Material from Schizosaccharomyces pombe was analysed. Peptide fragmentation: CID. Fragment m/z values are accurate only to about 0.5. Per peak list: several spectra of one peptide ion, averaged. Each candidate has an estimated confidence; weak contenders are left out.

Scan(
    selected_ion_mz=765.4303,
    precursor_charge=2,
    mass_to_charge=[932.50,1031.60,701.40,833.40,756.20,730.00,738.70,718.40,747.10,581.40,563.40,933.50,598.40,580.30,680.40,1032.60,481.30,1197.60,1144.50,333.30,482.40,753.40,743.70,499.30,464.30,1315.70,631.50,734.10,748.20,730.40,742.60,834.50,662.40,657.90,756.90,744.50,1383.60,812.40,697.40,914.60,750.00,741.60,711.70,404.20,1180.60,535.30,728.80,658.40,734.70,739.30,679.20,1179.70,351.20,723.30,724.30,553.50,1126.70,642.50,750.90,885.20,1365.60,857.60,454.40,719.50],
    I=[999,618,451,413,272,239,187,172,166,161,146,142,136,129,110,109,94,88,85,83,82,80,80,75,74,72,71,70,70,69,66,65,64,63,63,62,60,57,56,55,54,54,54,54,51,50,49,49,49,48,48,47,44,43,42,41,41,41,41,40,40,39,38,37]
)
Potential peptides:
- TLGNLVVDSNLASVK (confidence 99%)
Backbone bonds with an ion: 10 of 14 | From protein: Uncharacterized protein C1565.05 (SPAC1565.05, Q9P3A9) | Position in protein: 631-645
What each peak is: [(932.50, "y9+"), (1031.60, "y10+"), (701.40, "y7-NH3+"), (833.40, "y8+"), (756.20, "precursor-H2O++"), (718.40, "y7+"), (581.40, "b6-NH3+"), (933.50, "y9+ isotope"), (598.40, "b6+"), (580.30, "b6-H2O+"), (680.40, "b7-NH3+"), (1032.60, "y10+ isotope"), (481.30, "b5-H2O+"), (1197.60, "b12+"), (1144.50, "y11+"), (333.30, "y3+"), (1315.70, "y13+"), (631.50, "y6+"), (834.50, "y8+ isotope"), (1383.60, "b14+"), (812.40, "b8+"), (697.40, "b7+"), (404.20, "y4+"), (1180.60, "b12-NH3+"), (658.40, "y13++"), (1179.70, "b12-H2O+"), (719.50, "y7+ isotope")]